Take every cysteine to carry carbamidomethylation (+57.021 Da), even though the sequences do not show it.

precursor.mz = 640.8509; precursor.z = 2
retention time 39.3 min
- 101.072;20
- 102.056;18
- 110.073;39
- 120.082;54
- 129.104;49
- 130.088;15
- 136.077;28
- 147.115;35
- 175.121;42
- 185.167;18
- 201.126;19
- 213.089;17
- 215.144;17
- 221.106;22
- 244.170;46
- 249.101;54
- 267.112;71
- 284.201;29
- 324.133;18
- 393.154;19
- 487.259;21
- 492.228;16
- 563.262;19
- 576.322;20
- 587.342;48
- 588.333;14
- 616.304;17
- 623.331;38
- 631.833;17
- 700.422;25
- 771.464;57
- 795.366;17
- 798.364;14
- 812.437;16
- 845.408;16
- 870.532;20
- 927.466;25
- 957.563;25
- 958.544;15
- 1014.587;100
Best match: EHGSVALPAIMR
Est. probability: 0.99
Mods: none | Elemental formula: C55H93N17O16S | Share of listed intensity explained: 53% | Bonds covered: 8 of 11 | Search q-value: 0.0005 | Protein's organism: Homo sapiens | Order not fixed by the main ion series: P8-M11
Annotation: 1014.587 (y10) | 267.112 (b2) | 771.464 (y7) | 249.101 (b2-H2O) | 587.342 (y5) | 175.121 (y1) | 110.073 (imm(H)) | 284.201 (int. VAL) | 957.563 (y9) | 700.422 (y6) | 576.322 (y11++) | 870.532 (y8) | 393.154 (b4-H2O) | 563.262 (b6-H2O) | 102.056 (a1) | 324.133 (b3) | 492.228 (b5-H2O)

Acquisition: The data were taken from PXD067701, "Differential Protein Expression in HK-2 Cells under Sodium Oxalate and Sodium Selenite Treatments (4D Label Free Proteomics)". The biological material was derived from Homo sapiens. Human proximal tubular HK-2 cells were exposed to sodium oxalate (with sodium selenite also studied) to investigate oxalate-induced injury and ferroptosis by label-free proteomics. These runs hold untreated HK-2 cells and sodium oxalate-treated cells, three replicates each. Recorded for this sample: strain: HK-2; material: cells. Digest: trypsin. MS2 spectra: HCD, acquired on Q Exactive.